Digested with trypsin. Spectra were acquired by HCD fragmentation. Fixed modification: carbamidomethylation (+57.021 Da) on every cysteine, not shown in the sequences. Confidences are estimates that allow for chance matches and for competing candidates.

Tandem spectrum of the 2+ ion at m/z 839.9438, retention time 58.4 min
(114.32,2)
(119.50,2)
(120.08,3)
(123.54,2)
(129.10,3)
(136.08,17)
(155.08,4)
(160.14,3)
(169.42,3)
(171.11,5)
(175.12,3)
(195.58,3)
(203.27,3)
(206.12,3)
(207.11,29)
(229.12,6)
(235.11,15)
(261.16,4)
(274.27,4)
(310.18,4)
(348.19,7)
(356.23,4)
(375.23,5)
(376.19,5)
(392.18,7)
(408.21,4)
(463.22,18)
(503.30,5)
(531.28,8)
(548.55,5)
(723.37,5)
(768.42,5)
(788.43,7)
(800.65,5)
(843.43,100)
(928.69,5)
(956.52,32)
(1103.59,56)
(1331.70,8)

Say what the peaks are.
[(175.12, "y1+"), (375.23, "y3+"), (503.30, "y4+"), (843.43, "y7+"), (956.52, "y8+"), (1103.59, "y9+"), (1331.70, "y11+"), (235.11, "b2+"), (348.19, "b3+"), (463.22, "b4+"), (723.37, "b6+"), (207.11, "a2+"), (229.12, "int LD"), (261.16, "int IF"), (376.19, "int DIF"), (392.18, "int YLD"), (120.08, "F immonium"), (136.08, "Y immonium")]

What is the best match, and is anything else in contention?
AYLDIFLPNEQSIR
Match confidence: confident

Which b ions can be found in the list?
b2, b3, b4 and b6.

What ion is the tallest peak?
m/z 843.43 is labelled y7+, which refers to the last 7 residues (PNEQSIR), charge 1+.

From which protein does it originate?
Sorting nexin-31 (SNX31, Q8N9S9), residues 117 to 130.